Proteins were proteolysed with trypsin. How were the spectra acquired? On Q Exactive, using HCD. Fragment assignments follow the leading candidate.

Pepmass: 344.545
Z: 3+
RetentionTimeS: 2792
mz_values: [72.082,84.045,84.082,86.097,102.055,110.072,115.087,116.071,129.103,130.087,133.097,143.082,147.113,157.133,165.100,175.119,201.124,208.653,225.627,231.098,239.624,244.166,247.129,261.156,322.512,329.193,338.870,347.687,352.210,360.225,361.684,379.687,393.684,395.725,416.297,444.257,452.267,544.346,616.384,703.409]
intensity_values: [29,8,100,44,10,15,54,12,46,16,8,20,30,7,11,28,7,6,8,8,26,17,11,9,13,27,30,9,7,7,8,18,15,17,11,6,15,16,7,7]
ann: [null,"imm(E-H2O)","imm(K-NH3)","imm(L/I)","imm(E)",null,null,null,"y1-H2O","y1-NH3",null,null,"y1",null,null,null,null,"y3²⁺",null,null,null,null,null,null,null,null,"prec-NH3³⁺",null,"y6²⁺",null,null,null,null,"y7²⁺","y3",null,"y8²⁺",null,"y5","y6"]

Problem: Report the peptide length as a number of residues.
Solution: Peptide length = 9 residues.

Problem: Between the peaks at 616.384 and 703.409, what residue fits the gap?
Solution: For a gap of 87.025, the match is serine (S), with residue mass 87.032.

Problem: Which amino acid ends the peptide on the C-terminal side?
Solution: Lysine [K].

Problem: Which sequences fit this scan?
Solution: KLSSAELRK
Confidence: 0.99

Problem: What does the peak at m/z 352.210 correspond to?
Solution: m/z 352.210 is y6²⁺: the last 6 residues (SAELRK), charge 2+.